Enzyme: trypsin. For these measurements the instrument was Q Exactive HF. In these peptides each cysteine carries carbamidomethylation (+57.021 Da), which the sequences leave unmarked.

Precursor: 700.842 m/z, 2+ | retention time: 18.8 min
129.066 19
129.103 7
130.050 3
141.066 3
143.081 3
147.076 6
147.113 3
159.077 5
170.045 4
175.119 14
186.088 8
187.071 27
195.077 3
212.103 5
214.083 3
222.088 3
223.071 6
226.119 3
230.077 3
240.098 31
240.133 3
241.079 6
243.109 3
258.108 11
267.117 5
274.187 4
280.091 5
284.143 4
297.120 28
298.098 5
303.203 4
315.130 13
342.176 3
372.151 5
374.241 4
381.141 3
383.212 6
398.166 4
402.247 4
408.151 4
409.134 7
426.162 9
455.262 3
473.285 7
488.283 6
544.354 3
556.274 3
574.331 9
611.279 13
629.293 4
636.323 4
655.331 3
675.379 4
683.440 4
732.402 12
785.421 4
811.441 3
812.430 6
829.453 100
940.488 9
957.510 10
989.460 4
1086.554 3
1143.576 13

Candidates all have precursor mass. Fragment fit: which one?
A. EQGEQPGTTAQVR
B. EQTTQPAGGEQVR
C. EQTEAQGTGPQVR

EQGEQPGTTAQVR, labeled A. Matched b and y fragment ions: 14 for A, 6 for B and 6 for C.

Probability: 99%
Peak identities: 141.066: internal GT-H2O, 159.077: internal GT, 175.119: y1, 186.088: internal QG, 187.071: internal GE, 226.119: internal QP, 240.098: b2-H2O, 241.079: b2-NH3, 258.108: b2, 274.187: y2, 297.120: b3-H2O, 315.130: b3, 402.247: y3, 426.162: b4-H2O, 473.285: y4, 556.274: internal PGTTAQ, 574.331: y5, 636.323: y12^2, 675.379: y6, 732.402: y7, 811.441: y8-H2O, 812.430: y8-NH3, 829.453: y8, 940.488: y9-NH3, 957.510: y9, 1086.554: y10, 1143.576: y11